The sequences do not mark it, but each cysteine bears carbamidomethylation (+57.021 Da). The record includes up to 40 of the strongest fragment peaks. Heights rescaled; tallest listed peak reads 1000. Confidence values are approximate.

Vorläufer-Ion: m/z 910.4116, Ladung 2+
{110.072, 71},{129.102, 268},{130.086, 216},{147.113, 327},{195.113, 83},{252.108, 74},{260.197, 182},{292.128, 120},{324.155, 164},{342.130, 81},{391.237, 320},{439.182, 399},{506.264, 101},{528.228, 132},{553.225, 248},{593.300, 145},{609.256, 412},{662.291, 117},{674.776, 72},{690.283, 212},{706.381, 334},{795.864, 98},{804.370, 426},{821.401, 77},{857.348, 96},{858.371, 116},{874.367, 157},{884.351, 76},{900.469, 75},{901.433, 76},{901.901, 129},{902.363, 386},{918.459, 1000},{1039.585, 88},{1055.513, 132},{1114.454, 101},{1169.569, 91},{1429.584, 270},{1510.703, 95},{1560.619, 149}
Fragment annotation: y1 at 147.113; y2 at 260.197; y3 at 391.237; y4 at 506.264; y5 at 593.300; y6 at 706.381; y7 at 821.401; y8 at 918.459; y9 at 1055.513; y10 at 1169.569; y14^2 at 804.370; b8 at 902.363; b10 at 1114.454; b13 at 1429.584; b14 at 1560.619; y1-18 at 129.102; y1-17 at 130.086; y8-17 at 901.433; y14-17^2 at 795.864; b3-18 at 292.128; b8-18 at 884.351; a8 at 874.367; precursor-17^2 at 901.901; int(PP) at 195.113; int(NH) at 252.108; int(PPE) at 324.155; int(PED) at 342.130; int(PPED) at 439.182; int(PDLSD) at 528.228; int(PPEDN) at 553.225; int(PPEDNH) at 690.283; imm. H at 110.072
Proposed sequence: [-17.0265]-QTPPEDNHPDLSDMLK (prob. 0.99)
PTMs: cyclisation to pyroglutamate on the N-terminus | Molecular formula: C77H118N20O29S | Calculated monoisotopic mass: 1818.8094 Da | Explained intensity: 86% | Cleavages seen: 11 of 15 | From protein: N-acetyllactosaminide beta-1,3-N-acetylglucosaminyltransferase 2 (B3GNT2, Q9NY97) | Residues: 184-199 | Species: Homo sapiens | Neutral mass: 1818.809 Da

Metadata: Sampled organism(s): Homo sapiens. Fragmentation mode: HCD.